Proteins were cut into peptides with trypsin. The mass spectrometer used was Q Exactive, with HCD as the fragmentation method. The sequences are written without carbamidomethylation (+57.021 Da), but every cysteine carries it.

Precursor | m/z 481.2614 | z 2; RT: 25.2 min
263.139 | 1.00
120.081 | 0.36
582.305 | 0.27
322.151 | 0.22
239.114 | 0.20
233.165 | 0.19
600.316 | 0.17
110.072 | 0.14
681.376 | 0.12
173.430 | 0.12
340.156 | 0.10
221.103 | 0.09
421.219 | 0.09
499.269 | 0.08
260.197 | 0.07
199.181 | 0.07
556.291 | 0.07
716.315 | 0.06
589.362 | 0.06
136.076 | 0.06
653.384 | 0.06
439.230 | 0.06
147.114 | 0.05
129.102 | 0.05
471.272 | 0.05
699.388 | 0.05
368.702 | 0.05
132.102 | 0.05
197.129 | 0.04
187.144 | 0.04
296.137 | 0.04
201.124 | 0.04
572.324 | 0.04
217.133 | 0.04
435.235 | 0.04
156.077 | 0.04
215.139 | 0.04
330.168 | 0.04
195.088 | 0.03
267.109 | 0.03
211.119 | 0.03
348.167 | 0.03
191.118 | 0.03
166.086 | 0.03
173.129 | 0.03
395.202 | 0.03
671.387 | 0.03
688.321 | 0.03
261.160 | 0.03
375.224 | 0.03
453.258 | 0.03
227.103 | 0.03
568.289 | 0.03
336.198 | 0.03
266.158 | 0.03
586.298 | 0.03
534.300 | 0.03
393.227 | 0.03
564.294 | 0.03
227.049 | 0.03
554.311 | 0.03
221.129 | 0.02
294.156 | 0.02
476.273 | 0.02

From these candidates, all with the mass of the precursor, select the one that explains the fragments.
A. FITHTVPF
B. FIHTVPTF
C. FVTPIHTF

A, FITHTVPF. A count of matched b and y ions gives 6 for A, 4 for B and 1 for C.

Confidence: highly likely, 95%
Peak labels:
263.14 y2
120.08 imm F
582.31 b5-H2O
239.11 int(TH)
233.17 a2
600.32 b5
110.07 imm H
681.38 b6-H2O
221.10 int(TH-H2O)
499.27 b4
439.23 int(THTV)
471.27 a4
699.39 b6
197.13 int(VP)
187.14 int(IT-CO)
201.12 int(TV)
572.32 a5
435.24 int(HTVP)
215.14 int(IT)
211.12 int(TH-CO)
166.09 y1
173.13 int(TV-CO)
671.39 a6
261.16 b2